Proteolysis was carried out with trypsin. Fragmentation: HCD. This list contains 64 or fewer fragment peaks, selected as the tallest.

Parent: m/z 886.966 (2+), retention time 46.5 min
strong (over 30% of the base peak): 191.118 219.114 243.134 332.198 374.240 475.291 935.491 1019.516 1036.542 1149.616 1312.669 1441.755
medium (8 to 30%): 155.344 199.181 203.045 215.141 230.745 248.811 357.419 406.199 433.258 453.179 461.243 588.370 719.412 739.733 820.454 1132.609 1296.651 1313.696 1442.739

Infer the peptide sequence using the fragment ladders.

The precursor at m/z 886.966 with charge 2+ has a neutral mass of 1771.917 Da.

For the y series, read from the C-terminus and start from water plus a proton (19.018):
y(n) 374.240: +355.222 = an open gap
y(n) 475.291: +101.051 = T
y(n) 588.370: +113.079 = L/I
y(n) 719.412: +131.042 = M
y(n) 820.454: +101.042 = T
y(n) 935.491: +115.037 = D
y(n) 1036.542: +101.051 = T
y(n) 1149.616: +113.074 = L/I
y(n) 1312.669: +163.053 = Y
From the last y ion up to MH+: 460.26 = an open gap

In the b series, reading runs from the N-terminus and begins at a proton (1.007):
b2 219.114: +218.107 = maybe A + F; order not shown
b3 332.198: +113.084 = L/I
b4 461.243: +129.045 = E

What the steps support is {218.107}LEYLTDTMLT{355.222}; they leave the rest open. L is written for L/I.

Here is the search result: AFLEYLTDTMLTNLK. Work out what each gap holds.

Gap 218.107 -> AF (218.106)
Gap 355.222 -> NLK (355.222)
The whole peptide comes to 1771.907 Da, against 1771.917 measured.

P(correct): 99%
Peak identities:
191.118: a2+
215.141: int(LT)
219.114: b2+
243.134: int(LE)
332.198: b3+
374.240: y3+
406.199: int(LEY)
461.243: b4+
475.291: y4+
588.370: y5+
719.412: y6+
820.454: y7+
935.491: y8+
1019.516: y9-NH3+
1036.542: y9+
1132.609: y10-NH3+
1149.616: y10+
1312.669: y11+